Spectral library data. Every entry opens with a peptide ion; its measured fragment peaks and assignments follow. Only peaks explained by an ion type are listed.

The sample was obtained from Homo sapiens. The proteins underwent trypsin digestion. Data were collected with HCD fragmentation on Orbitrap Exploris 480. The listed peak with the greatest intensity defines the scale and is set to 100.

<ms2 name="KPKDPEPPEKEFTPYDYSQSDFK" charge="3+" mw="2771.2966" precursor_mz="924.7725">
<peak_mz>120.081 129.102 147.113 185.092 199.108 213.086 226.156 227.103 294.181 324.157 341.181 354.251 376.152 451.264 452.252 469.276 496.243 567.277 625.269 629.337 629.826 638.334 638.834 695.369 711.328 711.865 753.382 762.389 874.392 919.110 989.417 1000.509 1031.483 1039.479 1039.977 1152.498 1249.535 1350.585 1497.661 1626.710</peak_mz>
<intensity>13 50 10 9 7 10 28 9 24 7 14 7 8 13 16 24 7 9 17 10 10 10 12 33 12 12 15 25 20 9 20 8 7 25 52 20 100 15 11 7</intensity>
<ann>"F immonium" "y1-H2O+" "y1+" "internal DP-CO" "internal TP" "internal DP" "b2+" "internal PE" "y2+" "internal PEP" "internal PKD" "b3+" "internal PYD" "b4-H2O+" "b4-NH3+" "b4+" "y4+" "internal PKDPE" "y10++" "b11-H2O++" "b11-NH3++" "b11++" "b11++ M+1" "b6+" "y6+" "b12++" "b13-H2O++" "b13++" "y7+" "precursor-NH3+++" "y8+" "b9-H2O+" "b17++" "y17++" "y17++ M+1" "y9+" "y10+" "y11+" "y12+" "y13+"</ann>
</ms2>
Confidence: 99%